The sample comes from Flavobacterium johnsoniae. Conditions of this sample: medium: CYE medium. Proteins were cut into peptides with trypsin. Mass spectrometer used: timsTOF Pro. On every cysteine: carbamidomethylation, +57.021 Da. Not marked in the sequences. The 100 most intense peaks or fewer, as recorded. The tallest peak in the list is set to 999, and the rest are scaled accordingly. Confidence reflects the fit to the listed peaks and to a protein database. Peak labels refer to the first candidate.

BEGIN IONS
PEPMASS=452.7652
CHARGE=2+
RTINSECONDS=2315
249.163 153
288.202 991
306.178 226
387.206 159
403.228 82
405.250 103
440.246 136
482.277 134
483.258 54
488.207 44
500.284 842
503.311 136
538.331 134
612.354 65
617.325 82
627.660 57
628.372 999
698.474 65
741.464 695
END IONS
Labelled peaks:
* 288.20 = y2
* 403.23 = y3
* 500.28 = y4
* 628.37 = y5
* 741.46 = y6
* 405.25 = b3
* 617.33 = b5
* 482.28 = y4-18
* 483.26 = y4-17
* 306.18 = y5-17(2+)
* 249.16 = a2
Candidate peptides:
  YIKPDIR | 0.99
Monoisotopic mass: 903.5178 Da
Precursor mass error: -2.2 ppm
Cleavages seen: 5 of 6
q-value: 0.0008
Peptide ends: one end was not made by the enzyme
Residues the ladder does not order: I6-R7